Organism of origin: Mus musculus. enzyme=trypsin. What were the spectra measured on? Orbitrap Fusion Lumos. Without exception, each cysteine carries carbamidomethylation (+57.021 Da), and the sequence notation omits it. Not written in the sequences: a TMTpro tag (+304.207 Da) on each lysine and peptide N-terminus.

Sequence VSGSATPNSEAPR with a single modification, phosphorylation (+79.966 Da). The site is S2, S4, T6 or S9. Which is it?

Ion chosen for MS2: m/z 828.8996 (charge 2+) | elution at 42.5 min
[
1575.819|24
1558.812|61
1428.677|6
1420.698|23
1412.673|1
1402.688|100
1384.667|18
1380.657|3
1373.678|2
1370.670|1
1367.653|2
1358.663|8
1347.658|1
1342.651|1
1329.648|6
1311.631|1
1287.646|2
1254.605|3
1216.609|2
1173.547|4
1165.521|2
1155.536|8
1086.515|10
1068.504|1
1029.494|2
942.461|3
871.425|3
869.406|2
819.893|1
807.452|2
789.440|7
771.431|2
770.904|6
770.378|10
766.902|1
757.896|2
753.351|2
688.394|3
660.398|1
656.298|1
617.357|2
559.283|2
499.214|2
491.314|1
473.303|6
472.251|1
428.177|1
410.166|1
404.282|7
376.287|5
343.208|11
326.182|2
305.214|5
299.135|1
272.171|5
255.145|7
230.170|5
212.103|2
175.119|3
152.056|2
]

With the modification at S2, the peptide reads VS(ph)GSATPNSEAPR. y10 at 1029.494 and y11 at 1086.515 will fit S2 but will not fit S4. Fits S2, not T6: y8 at 871.425, y9 at 942.461 and y11 at 1086.515. Ion evidence (y7 at 770.378, y9 at 942.461 and y11 at 1086.515) fits S2, not S9.

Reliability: very high
Assigned peaks: y1 = 175.119 | y2-NH3 = 255.145 | y2 = 272.171 | internal PNS = 299.135 | tag ion = 305.214 | y3-NH3 = 326.182 | y3 = 343.208 | a1 = 376.287 | b1 = 404.282 | internal PNSE = 428.177 | y4 = 472.251 | b2-H3PO4 = 473.303 | internal PNSEA = 499.214 | y5 = 559.283 | b4-H3PO4 = 617.357 | y6-NH3 = 656.298 | b5-H3PO4 = 688.394 | y7-NH3 = 753.351 | y7 = 770.378 | b6-H3PO4 = 789.440 | prec-H2O++ = 819.893 | b6-H2O = 869.406 | y8 = 871.425 | y9 = 942.461 | y10 = 1029.494 | y11-H2O = 1068.504 | y11 = 1086.515 | y12-H3PO4 = 1155.536 | b10-H3PO4 = 1216.609 | b11-H3PO4 = 1287.646